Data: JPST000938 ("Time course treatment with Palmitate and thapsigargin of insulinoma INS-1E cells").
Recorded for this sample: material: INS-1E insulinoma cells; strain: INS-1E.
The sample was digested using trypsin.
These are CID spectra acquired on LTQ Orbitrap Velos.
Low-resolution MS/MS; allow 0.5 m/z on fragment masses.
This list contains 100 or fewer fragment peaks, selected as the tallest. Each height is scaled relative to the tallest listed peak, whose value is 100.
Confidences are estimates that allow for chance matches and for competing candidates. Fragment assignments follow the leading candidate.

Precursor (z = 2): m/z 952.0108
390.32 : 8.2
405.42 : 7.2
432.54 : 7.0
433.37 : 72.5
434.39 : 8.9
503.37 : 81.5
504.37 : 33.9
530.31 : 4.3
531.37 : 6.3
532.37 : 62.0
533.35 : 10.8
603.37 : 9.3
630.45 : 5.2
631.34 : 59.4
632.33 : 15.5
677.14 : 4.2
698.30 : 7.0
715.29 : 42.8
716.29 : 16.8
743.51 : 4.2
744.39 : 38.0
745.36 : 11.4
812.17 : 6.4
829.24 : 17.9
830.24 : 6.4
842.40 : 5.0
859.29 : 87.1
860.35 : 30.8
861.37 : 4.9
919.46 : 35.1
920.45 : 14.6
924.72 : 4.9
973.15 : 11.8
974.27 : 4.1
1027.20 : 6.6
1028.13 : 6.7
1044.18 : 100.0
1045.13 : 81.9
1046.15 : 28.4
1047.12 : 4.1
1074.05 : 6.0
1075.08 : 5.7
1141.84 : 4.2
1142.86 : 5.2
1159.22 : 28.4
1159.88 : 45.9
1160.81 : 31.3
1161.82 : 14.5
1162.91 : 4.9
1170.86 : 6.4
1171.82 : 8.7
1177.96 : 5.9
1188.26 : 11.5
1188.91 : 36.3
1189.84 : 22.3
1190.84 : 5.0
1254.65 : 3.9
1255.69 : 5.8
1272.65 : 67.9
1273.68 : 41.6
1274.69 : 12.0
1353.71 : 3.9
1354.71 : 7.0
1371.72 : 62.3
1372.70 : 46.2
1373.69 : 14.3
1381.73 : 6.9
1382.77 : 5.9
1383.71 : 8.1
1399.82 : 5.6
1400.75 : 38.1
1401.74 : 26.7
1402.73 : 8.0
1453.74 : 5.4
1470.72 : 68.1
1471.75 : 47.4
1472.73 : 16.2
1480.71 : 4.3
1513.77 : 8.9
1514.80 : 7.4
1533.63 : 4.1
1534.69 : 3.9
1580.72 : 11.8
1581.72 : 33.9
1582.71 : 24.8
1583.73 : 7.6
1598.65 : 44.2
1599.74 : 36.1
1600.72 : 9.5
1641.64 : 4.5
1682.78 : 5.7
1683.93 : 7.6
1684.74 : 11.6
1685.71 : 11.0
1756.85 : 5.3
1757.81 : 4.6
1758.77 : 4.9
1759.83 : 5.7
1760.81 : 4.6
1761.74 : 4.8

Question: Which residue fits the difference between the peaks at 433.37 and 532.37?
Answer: The gap is 99.00, which matches valine (V), residue mass 99.07.

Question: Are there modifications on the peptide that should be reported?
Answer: Affirmative: an iTRAQ 8-plex tag on the N-terminus.

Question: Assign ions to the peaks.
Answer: y3 at 390.32; y4 at 503.37; y6 at 715.29; y7 at 829.24; y9 at 1044.18; y10 at 1159.88; y11 at 1272.65; y12 at 1371.72; y13 at 1470.72; b1 at 433.37; b2 at 532.37; b3 at 631.34; b4 at 744.39; b8 at 1188.91; b10 at 1400.75; b11 at 1513.77; y6-NH3 at 698.30; y11-H2O at 1254.65; y11-NH3 at 1255.69; y12-H2O at 1353.71; y12-NH3 at 1354.71; y13-NH3 at 1453.74; b5-NH3 at 842.40; b8-NH3 at 1171.82; b10-NH3 at 1383.71; a1 at 405.42; a3 at 603.37; b1 isotope at 434.39; b2 isotope at 533.35; b3 isotope at 632.33; y6 isotope at 716.29; b4 isotope at 745.36; y7 isotope at 830.24; y9 isotope at 1045.13; y10 isotope at 1160.81; b8 isotope at 1189.84; y11 isotope at 1273.68; y12 isotope at 1372.70; b10 isotope at 1401.74; y13 isotope at 1471.75; b11 isotope at 1514.80

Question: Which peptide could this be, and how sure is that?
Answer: (+304.21)-QVVIDNTNPDIQSR
Chance of being right: 0.99

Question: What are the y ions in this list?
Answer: y3, y4, y6, y7, y9, y10, y11, y12 and y13.

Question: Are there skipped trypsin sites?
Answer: Missed sites: 0.

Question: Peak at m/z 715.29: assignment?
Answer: The ion y6 accounts for m/z 715.29: the last 6 residues (PDIQSR), charge 1+.